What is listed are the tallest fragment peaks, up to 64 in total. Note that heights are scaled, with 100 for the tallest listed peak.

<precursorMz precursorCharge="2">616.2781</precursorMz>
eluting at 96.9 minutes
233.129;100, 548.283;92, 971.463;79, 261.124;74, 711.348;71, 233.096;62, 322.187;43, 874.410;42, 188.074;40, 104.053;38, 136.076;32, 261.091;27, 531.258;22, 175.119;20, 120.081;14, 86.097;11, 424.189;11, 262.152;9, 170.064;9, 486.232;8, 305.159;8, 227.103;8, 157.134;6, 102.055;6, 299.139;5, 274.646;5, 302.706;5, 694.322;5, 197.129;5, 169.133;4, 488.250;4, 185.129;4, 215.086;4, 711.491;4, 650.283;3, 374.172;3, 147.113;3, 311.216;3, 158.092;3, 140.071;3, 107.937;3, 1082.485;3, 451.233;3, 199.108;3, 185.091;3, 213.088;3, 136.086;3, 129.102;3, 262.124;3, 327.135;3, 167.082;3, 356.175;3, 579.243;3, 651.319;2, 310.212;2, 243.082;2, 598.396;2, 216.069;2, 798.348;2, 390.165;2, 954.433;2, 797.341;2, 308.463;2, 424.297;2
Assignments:
175.119 → y1 +R
322.187 → y2 +F
451.233 → y3 +E
548.283 → y4 +P
274.646 → y4(2+)
711.348 → y5 +Y
356.175 → y5(2+)
874.410 → y6 +Y
971.463 → y7 +P
486.232 → y7(2+)
261.091 → b2 +ME
158.092 → y1-NH3
305.159 → y2-NH3
531.258 → y4-NH3
694.322 → y5-NH3
954.433 → y7-NH3
1082.485 → y8-H2O
243.082 → b2-H2O
233.096 → a2
199.108 → EP-CO internal
227.103 → EP internal
233.129 → PY-CO internal
261.124 → PY internal
299.139 → YY-CO internal
327.135 → YY internal
374.172 → PEF internal
390.165 → EPY internal
424.189 → PYY internal
650.283 → PYYPE internal
102.055 → Imm-E
104.053 → Imm-M
120.081 → Imm-F
136.076 → Imm-Y
Assignment: MEPYYPEFR
Probability correct: 99%
Alternatives: none in contention
Chemical formula: C58H78N12O16S
Monoisotopic mass: 1230.5379 Da
Precursor mass error: +3.0 ppm
Intensity explained: 84%
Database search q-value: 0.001
Measured neutral mass: 1230.542 Da

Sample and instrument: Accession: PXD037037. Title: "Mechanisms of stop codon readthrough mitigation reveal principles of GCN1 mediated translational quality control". Organisms in this study: Caenorhabditis elegans and Homo sapiens. Proteolysis was carried out with trypsin. The spectra come from Q Exactive HF, and fragmentation was by HCD.